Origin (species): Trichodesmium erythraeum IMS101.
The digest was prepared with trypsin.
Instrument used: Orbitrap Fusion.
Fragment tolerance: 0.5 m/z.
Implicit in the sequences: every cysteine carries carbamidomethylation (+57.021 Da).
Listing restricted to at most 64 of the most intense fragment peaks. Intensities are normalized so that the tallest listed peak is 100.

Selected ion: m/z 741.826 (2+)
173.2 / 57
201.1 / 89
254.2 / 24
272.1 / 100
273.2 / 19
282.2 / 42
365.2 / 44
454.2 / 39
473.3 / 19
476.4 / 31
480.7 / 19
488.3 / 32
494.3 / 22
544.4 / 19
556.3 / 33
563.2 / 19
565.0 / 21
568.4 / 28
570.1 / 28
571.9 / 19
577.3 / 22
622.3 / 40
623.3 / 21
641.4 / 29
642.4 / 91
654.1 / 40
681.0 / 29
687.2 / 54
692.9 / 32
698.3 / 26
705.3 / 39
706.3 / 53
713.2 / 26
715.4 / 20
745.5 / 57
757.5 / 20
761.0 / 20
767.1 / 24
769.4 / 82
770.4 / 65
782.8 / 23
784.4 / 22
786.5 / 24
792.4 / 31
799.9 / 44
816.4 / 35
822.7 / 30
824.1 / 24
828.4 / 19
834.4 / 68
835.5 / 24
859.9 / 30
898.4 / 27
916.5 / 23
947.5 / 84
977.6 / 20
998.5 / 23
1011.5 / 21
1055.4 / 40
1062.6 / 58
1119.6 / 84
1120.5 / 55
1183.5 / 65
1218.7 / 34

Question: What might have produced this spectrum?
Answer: EAVGDLEM[Oxidation]QEM[Oxidation]AK
Est. probability: 99%
Runners-up: -

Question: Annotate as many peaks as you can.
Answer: a2 at 173.2, b2 at 201.1, a3 at 272.1, b3-18 at 282.2, y3 at 365.2, b5-18 at 454.2, y4 at 494.3, y5 at 622.3, y5 13C at 623.3, y6 at 769.4, y7 at 898.4, y8 at 1011.5, y10 at 1183.5

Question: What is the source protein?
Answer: Peptide chain release factor 1 (prfA, Q110D7), residues 72 to 84.